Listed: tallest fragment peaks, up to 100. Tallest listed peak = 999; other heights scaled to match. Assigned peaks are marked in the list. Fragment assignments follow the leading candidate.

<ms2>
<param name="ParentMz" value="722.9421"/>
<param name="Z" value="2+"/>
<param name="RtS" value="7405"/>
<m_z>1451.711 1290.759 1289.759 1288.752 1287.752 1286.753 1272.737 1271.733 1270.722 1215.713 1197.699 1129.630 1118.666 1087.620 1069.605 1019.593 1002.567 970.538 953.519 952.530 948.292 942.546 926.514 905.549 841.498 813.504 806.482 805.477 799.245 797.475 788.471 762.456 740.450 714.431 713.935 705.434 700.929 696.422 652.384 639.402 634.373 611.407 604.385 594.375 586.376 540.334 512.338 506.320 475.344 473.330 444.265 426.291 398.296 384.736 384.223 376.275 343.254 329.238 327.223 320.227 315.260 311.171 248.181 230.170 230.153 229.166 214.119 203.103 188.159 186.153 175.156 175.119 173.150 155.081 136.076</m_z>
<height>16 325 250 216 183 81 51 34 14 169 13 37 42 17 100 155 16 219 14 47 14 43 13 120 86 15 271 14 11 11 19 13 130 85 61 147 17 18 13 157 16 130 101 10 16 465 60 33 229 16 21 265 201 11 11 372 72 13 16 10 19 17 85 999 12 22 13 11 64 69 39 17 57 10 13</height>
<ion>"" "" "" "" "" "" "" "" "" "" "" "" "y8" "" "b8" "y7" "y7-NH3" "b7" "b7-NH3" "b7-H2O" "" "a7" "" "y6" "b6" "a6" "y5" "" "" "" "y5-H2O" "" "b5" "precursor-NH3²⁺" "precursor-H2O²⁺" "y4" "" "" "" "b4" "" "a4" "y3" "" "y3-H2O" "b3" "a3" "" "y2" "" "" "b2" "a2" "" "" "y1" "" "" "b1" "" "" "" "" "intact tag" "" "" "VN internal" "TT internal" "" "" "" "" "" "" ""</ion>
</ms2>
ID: [TMT6plex]-PVNVTTEVK[TMT6plex] - near certain
PTMs: a TMT 6/10/11-plex tag on the N-terminus and a TMT 6/10/11-plex tag on K9 | Chemical formula: C59[13C]8H115N13[15N]2O19 | Cleavages seen: 8 of 8 | Residues whose order the peaks leave open: none

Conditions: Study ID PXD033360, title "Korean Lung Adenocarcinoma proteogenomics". The analysed material came from Homo sapiens. Enzyme: trypsin. Data were collected with HCD fragmentation on Q Exactive.